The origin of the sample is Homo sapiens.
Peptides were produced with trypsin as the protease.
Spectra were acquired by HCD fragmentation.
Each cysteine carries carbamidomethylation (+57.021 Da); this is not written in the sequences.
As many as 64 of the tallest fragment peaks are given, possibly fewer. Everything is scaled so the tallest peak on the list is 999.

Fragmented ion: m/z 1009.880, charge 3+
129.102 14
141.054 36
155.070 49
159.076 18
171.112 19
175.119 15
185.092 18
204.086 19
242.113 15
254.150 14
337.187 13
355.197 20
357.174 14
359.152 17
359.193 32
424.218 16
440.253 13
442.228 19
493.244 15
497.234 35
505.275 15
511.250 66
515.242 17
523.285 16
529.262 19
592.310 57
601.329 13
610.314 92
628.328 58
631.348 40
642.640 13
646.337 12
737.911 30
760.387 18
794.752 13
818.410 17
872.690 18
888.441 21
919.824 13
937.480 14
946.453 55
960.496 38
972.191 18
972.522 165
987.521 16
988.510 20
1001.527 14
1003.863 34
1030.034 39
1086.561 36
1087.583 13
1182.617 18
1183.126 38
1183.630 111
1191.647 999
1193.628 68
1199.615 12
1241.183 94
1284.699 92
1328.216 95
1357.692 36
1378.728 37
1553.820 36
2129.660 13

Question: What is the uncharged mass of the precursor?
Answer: Taking the proton mass 1.00728 off the m/z and then multiplying by 3 gives 3026.618 Da.

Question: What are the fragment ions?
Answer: 175.12 (y1 +R), 631.35 (y6), 760.39 (y7 +E), 888.44 (y8 +Q), 987.52 (y9 +V), 1183.63 (y11 +PV), 1357.69 (y13 +SS), 1553.82 (y15 +PV), 972.52 (y18(2+) +RPH), 1030.03 (y19(2+) +D), 1086.56 (y20(2+) +L), 1191.65 (y22(2+) +PI), 1241.18 (y23(2+) +V), 1284.70 (y24(2+) +S), 1328.22 (y25(2+) +S), 1378.73 (y26(2+) +T), 171.11 (b2 +LG), 646.34 (b7), 737.91 (b14(2+)), 1182.62 (y22-H2O(2+)), 1183.13 (y22-NH3(2+)), 254.15 (b3-H2O), 355.20 (b4-H2O), 442.23 (b5-H2O), 529.26 (b6-H2O), 628.33 (b7-H2O), 1003.86 (parent-H2O(3+)), 159.08 (GT internal), 185.09 (SP internal), 357.17 (VQE internal), 610.31 (PVVQEG internal)

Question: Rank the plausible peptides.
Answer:
1) LGTTSSVPILDRPHPVSSPVVQEGQGTLR (secure, 99%)

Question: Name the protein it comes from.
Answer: Spermatogenesis-associated protein 31D1 (SPATA31D1, Q6ZQQ2), residues 974 to 1002.

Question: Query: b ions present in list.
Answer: b2, b7 and b14.